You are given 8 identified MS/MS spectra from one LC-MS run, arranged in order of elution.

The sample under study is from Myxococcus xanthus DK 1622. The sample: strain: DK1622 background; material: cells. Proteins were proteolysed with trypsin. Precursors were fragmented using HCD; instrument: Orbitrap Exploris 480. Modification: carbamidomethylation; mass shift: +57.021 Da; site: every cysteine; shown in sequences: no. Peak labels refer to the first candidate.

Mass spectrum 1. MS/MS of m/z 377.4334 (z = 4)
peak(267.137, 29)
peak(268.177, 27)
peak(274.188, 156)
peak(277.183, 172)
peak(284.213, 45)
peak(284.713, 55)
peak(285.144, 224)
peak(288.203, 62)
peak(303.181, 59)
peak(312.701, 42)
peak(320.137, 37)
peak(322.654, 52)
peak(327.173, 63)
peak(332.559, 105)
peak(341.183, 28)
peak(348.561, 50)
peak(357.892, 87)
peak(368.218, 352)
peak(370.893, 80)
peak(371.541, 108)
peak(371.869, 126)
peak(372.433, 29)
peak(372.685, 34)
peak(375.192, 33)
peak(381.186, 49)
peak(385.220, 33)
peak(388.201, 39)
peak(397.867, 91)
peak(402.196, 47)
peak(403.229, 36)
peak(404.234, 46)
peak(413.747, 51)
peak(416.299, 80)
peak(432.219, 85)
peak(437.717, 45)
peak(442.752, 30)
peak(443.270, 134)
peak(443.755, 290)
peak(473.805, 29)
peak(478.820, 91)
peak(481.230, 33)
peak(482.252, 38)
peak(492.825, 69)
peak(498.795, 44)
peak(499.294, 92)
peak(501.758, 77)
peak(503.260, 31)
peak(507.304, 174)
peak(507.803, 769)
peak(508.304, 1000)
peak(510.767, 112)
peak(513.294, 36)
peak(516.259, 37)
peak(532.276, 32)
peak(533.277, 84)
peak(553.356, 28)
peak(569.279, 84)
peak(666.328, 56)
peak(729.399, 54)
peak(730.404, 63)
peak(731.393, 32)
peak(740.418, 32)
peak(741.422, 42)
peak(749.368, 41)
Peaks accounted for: 402.20 y6++, 437.72 y7++, 481.23 y8++, 503.26 y4, 666.33 y5
Top candidate: SKGLCSAHYQAER (probable)
Modified residues: only the fixed ones
Precursor mass error: -0.0 ppm
Share of listed intensity explained: 3%
Cleavages seen: 5 of 12
Protein: Vegetative protein (MXAN_2650, Q1D904)
Position in protein: 89-101
Order not fixed by the main ion series: S1-C5, Q10-R13

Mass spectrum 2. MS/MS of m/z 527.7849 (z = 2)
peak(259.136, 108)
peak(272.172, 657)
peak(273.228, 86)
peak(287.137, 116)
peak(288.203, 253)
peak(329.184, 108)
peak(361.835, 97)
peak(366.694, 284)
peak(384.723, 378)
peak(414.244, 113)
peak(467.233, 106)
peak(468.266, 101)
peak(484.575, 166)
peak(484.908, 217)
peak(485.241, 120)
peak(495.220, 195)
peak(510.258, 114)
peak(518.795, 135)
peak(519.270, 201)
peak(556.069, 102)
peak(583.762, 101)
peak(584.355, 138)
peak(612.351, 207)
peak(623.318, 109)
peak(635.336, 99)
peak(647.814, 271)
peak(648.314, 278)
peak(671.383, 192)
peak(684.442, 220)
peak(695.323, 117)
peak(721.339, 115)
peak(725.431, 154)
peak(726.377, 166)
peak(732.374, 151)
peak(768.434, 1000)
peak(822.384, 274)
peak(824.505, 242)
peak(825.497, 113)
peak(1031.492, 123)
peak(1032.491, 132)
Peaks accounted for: 287.14 b4, 329.18 int(SAVA), 384.72 y8++, 414.24 y4, 519.27 precursor-NH3++, 584.36 y6, 623.32 b8-H2O, 671.38 y7, 768.43 y8
Top candidate: GSAAPSAVAPAR (probable)
Modified residues: none
Precursor mass error: -1.4 ppm
Share of listed intensity explained: 30%
Cleavages seen: 4 of 11
Protein: Uncharacterized protein (MXAN_2499, Q1D9F5)
Position in protein: 65-76
Order not fixed by the main ion series: G1-A4, A7-V8, A9-R12

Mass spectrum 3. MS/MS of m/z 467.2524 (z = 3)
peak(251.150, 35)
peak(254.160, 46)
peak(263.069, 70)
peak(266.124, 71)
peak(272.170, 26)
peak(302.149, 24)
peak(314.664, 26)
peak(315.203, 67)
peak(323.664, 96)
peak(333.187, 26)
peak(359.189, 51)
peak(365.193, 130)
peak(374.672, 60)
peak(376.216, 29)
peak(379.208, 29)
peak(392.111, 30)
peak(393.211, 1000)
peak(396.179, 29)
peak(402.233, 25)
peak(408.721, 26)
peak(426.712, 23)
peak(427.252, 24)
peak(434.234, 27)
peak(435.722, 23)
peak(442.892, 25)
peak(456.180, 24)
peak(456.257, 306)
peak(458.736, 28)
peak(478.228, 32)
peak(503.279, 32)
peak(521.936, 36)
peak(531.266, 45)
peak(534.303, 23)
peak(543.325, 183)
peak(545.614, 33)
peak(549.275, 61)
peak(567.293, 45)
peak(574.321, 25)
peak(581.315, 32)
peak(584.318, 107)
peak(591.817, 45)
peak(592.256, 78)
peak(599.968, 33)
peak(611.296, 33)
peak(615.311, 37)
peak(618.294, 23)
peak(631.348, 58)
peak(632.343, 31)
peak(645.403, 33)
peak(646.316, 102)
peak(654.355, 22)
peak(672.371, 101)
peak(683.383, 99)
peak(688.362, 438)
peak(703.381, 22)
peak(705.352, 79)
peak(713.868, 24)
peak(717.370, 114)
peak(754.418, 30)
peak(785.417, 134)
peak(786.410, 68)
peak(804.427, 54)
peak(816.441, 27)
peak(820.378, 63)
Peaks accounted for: 266.12 b3, 314.66 b7-H2O++, 323.66 b7++, 333.19 y6-H2O++, 359.19 b8++, 365.19 b4, 408.72 b9++, 456.26 y4, 531.27 b6-H2O, 549.28 b6, 567.29 y5-NH3, 584.32 y5, 683.38 y6, 717.37 b8, 754.42 y7, 816.44 b9
Top candidate: AGHVPSPAVQPRPS (confident)
Modified residues: none
Precursor mass error: -1.0 ppm
Share of listed intensity explained: 26%
Cleavages seen: 7 of 13
Protein: Sulfite reductase [NADPH] hemoprotein beta-component (cysI, Q1D9W9)
Position in protein: 549-562
Order not fixed by the main ion series: A1-H3, P5-S6, P11-S14

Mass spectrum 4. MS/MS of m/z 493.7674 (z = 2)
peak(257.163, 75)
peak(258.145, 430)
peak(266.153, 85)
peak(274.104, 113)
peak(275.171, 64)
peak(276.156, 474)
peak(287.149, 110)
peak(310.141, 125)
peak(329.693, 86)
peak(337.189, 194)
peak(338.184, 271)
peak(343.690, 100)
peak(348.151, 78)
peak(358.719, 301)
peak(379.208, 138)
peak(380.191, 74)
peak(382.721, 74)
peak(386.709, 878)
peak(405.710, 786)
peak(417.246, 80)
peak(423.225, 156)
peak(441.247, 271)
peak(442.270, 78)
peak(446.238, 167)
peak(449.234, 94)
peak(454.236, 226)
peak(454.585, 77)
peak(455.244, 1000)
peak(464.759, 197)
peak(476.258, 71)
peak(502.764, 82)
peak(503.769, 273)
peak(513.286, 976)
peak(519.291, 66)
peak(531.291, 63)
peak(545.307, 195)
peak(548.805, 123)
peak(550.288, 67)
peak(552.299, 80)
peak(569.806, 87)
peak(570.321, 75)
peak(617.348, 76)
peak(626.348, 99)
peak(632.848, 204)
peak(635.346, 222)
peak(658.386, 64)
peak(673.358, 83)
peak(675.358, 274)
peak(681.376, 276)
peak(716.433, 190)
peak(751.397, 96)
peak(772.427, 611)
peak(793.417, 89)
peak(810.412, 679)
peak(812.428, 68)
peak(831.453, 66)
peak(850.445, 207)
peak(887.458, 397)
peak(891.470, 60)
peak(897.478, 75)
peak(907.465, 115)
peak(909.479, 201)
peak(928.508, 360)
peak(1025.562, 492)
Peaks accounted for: 329.69 y5++, 417.25 y3, 545.31 y4, 658.39 y5, 772.43 y7, 812.43 b8, 887.46 y8
Top candidate: VDGGLQLER (probable)
Modified residues: none
Precursor mass error: +1.0 ppm
Share of listed intensity explained: 11%
Cleavages seen: 6 of 8
Protein: SNF2/helicase domain protein (MXAN_2258, Q1DA44)
Position in protein: 136-144
Order not fixed by the main ion series: L7-E8

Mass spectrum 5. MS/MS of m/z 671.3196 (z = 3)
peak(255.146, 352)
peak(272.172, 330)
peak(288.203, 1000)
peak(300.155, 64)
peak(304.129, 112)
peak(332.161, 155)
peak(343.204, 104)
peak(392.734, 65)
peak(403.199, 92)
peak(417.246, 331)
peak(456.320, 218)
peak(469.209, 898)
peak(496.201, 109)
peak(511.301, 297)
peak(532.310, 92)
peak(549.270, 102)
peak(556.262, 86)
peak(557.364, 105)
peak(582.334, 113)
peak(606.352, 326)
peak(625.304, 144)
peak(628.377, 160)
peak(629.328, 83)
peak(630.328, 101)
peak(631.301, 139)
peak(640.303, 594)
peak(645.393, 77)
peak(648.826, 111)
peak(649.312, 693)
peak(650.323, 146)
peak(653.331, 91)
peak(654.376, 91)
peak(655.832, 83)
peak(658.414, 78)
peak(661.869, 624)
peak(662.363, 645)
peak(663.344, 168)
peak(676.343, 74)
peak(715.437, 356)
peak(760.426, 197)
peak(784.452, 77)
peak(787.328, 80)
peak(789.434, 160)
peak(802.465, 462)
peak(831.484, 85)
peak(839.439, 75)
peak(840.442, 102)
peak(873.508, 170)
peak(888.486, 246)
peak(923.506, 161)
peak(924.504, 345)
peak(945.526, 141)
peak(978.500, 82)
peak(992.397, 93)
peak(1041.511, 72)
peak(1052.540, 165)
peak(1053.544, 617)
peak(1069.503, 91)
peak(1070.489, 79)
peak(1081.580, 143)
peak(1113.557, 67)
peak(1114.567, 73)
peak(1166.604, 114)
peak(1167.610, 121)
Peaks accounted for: 304.13 b3-H2O, 392.73 y8-H2O++, 403.20 b4-H2O, 456.32 y4, 549.27 b5, 557.36 y5, 658.41 y6, 715.44 y7, 784.45 y8-H2O, 802.47 y8, 873.51 y9, 992.40 b10-H2O
Top candidate: FSSVQSDDGSEASGTTPIVK (probable)
Modified residues: none
Precursor mass error: -0.6 ppm
Share of listed intensity explained: 14%
Cleavages seen: 7 of 19
Protein: Glycosyl transferase, group 1 (MXAN_2992, Q1D822)
Position in protein: 557-576
Order not fixed by the main ion series: F1-Q5, S6-E11, P17-K20
Another precursor seems to contribute: EIGAIARPDEIR (2+, m/z 670.37): 288.20 y2, 300.16 b3, 417.25 y3, 629.33 y5, 1052.54 b10

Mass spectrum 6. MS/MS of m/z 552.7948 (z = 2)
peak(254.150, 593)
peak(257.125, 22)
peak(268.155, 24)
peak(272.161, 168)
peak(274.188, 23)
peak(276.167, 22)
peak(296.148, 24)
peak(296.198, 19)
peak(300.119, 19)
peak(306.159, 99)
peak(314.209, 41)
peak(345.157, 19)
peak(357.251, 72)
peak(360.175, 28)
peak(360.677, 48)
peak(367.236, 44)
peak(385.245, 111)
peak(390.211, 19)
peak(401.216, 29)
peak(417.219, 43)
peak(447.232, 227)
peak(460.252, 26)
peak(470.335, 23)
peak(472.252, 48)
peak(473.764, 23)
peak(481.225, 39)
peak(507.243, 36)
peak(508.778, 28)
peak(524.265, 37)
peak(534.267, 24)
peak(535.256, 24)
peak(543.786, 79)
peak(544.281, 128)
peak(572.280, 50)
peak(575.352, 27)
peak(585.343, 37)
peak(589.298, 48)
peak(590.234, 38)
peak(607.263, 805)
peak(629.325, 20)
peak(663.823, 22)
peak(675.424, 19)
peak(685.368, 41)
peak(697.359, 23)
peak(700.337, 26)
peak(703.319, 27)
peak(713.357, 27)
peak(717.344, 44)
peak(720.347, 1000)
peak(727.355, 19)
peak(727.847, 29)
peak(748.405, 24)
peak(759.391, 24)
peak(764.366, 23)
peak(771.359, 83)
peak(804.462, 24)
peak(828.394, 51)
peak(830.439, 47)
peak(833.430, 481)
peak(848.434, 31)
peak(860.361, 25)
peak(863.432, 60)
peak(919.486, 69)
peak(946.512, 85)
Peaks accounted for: 254.15 b3-H2O, 272.16 b3, 276.17 y2, 296.20 int(SLL-H2O), 314.21 int(SLL), 357.25 a4, 360.68 y6++, 367.24 b4-H2O, 385.25 b4, 390.21 y3, 417.22 y7++, 447.23 y4, 473.76 y8++, 543.79 precursor-H2O++, 544.28 precursor-NH3++, 590.23 y5-NH3, 607.26 y5, 703.32 y6-NH3, 720.35 y6, 833.43 y7, 946.51 y8
Top candidate: ASLLLCGNTR (confident)
Modified residues: only the fixed ones
Precursor mass error: -0.6 ppm
Share of listed intensity explained: 74%
Cleavages seen: 7 of 9
Protein: Uncharacterized protein (MXAN_6198, Q1CZ44)
Position in protein: 421-430
Order not fixed by the main ion series: A1-S2, T9-R10

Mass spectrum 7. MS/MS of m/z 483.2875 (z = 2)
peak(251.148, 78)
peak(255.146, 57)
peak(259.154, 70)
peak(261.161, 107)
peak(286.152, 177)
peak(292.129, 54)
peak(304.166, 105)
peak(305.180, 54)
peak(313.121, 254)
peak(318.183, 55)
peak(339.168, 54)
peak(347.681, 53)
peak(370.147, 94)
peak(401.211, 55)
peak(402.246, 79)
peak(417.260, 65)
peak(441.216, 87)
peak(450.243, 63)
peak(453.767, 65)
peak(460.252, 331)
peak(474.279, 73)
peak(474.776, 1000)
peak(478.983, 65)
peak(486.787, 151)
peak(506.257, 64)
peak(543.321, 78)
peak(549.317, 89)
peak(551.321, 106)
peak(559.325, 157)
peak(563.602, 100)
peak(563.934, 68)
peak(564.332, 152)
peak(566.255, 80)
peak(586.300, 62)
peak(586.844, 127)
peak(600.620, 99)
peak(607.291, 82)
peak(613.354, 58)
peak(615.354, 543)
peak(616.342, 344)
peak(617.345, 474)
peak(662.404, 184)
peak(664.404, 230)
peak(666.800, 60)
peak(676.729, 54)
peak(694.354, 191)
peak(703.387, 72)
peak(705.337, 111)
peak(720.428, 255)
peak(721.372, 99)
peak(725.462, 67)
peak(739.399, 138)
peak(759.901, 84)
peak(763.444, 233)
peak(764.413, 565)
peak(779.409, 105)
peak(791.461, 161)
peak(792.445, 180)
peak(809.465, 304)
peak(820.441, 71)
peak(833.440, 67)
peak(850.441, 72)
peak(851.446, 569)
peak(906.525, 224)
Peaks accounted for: 286.15 y3-NH3, 304.17 int(FVG), 402.25 y4, 417.26 b3, 474.28 precursor-H2O++, 474.78 precursor-NH3++, 549.32 y5, 564.33 b4, 662.40 y6, 703.39 b6-NH3, 720.43 b6, 791.46 b7, 792.45 y7-NH3, 809.47 y7
Top candidate: RFLFVGAR (confident)
Modified residues: none
Precursor mass error: -0.2 ppm
Share of listed intensity explained: 29%
Cleavages seen: 6 of 7
Protein: Calcineurin-like phosphoesterase domain-containing protein (MXAN_4186, Q1D4R2)
Position in protein: 29-36
Order not fixed by the main ion series: V5-G6
Another precursor seems to contribute: LSFGVGVER (2+, m/z 482.27): 460.25 y4, 559.33 y5, 616.34 y6, 850.44 y8

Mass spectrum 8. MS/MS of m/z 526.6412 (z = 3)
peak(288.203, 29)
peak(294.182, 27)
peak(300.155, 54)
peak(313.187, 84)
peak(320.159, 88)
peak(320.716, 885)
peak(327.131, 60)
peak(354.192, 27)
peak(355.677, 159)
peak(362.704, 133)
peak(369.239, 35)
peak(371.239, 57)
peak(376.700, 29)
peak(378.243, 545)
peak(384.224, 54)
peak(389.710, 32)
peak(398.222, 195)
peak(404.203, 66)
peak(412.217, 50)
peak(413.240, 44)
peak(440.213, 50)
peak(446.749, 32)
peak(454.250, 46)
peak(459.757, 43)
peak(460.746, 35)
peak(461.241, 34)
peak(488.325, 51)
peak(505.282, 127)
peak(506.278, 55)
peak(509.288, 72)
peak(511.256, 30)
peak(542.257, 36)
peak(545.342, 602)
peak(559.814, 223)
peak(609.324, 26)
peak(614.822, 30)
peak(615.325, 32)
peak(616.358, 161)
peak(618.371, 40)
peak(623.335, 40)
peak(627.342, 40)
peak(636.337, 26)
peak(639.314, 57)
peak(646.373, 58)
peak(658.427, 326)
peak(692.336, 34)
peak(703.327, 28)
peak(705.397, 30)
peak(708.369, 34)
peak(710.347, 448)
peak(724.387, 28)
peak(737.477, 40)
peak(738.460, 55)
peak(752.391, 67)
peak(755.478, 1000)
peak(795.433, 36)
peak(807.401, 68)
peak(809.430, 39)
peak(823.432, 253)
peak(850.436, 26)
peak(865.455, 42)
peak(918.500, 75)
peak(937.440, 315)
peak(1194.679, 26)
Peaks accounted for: 288.20 y2, 313.19 int(PSK), 327.13 int(PND), 355.68 b7++, 369.24 y7-H2O++, 378.24 y7++, 384.22 b4, 412.22 b8++, 440.21 int(PNDI), 460.75 b9++, 545.34 y5, 639.31 int(PSKPND), 658.43 y6, 692.34 b7-H2O, 710.35 b7, 755.48 y7, 795.43 a8, 823.43 b8, 1194.68 y11
Top candidate: APSKPNDIPLGTVLR (probable)
Modified residues: none
Precursor mass error: +5.1 ppm
Share of listed intensity explained: 51%
Cleavages seen: 6 of 14
Protein: Serine/threonine protein kinase (MXAN_0871, Q1DDZ1)
Position in protein: 2-16
Order not fixed by the main ion series: A1-K4, P5-D7, G11-V13, L14-R15